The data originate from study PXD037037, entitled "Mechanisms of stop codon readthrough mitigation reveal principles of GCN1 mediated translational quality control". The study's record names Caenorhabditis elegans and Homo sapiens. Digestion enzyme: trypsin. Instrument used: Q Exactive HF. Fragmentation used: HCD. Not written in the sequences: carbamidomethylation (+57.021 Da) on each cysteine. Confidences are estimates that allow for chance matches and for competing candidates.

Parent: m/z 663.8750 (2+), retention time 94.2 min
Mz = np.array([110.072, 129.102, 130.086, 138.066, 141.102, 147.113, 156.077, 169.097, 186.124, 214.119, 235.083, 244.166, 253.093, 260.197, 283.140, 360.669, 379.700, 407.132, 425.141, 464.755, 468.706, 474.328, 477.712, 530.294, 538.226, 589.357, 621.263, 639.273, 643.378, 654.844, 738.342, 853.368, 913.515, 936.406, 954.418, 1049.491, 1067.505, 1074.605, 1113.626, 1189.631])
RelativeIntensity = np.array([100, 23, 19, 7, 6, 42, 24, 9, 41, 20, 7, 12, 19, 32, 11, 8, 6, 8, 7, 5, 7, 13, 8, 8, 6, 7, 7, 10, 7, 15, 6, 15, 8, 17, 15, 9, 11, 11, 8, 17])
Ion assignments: 147.113 = y(1) | 244.166 = y(2) | 530.294 = y(5) | 643.378 = y(6) | 913.515 = y(9) | 1113.626 = y(11) | 214.119 = b(2) | 129.102 = y(1)-H2O | 130.086 = y(1)-NH3 | 283.140 = b(3)-H2O | 186.124 = a(2)
Putative IDs:
1. NVSLGNVISAQPK (prob. 99%)
Modifications: none | Elemental formula: C57H99N17O19 | Bonds covered: 6 of 12 | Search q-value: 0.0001 | From protein: Dipeptidyl peptidase 3 (dpt-1, G5ECW7) | Position in protein: 435-447 | Species: Caenorhabditis elegans